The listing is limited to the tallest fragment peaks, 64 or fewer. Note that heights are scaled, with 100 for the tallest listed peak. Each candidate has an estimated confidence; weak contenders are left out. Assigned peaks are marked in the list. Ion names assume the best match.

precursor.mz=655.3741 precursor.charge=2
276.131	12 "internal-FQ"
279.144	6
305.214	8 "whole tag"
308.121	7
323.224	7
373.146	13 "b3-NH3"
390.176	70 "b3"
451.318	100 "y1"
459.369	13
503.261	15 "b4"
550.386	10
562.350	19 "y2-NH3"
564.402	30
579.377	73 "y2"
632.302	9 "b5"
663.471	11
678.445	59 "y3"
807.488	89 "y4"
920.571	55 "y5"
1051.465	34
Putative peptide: NFQIEVQK[+304.2071] - 0.99
Mods: a TMTpro tag on K8; Cleavages seen: 5 of 7; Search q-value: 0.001; Protein: Tyrosine-protein kinase JAK1 (JAK1, P23458); Location: 497-504; Taxon: Homo sapiens; Observed mass: 1308.734 Da

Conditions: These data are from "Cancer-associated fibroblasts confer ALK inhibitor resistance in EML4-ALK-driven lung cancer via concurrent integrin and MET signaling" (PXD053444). The material is from Homo sapiens. Conditions of this sample: run type: fraction series; extract: whole proteome (no phospho-enrichment); tmt channels: vehicle (DMSO) or ALK inhibitor (AL1), monoculture or coculture with fibroblasts, 4 replicates each; fraction: 10. The proteins had been digested by trypsin. Mass spectrometer: Q Exactive.